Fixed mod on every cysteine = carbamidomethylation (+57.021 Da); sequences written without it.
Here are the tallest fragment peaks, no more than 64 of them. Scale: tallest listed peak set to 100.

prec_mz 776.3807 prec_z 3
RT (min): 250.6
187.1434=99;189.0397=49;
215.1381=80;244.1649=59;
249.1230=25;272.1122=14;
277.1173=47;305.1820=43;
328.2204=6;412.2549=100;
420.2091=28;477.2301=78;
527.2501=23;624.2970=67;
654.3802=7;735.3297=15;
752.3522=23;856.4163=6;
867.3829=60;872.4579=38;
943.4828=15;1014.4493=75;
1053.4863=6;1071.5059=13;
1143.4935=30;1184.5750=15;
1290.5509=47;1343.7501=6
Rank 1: TILWNGPVGVFEFDQFGN[Deamidated]GTK (near certain)
Modifications: deamidation on N18
Formula: C109H155N25O32
Mass error: -2.9 ppm
Share of listed intensity explained: 67%
Cleavages seen: 11 of 20
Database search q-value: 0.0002
Protein: Phosphoglycerate kinase (pgk, Q88D64)
Residues: 303-323
Peak assignments: y_3 305.1820, y_4 420.2091, y_5 477.2301, y_6 624.2970, y_7 752.3522, y_8 867.3829, y_9 1014.4493, y_10 1143.4935, y_11 1290.5509, b_2 215.1381, b_3 328.2204, y_7-NH3 735.3297, a_2 187.1434, internal FE-CO 249.1230, internal FE 277.1173

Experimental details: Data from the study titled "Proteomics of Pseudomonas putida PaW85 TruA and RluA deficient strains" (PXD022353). Sample organism: Pseudomonas putida KT2440. Conditions of this sample: strain: PaW85 (KT2440 isogenic); material: whole cells; genotype: rluA deletion; medium: M9 glucose + casamino acids; time: mid-log phase. The sample was digested using trypsin. Instrument used: LTQ Orbitrap XL.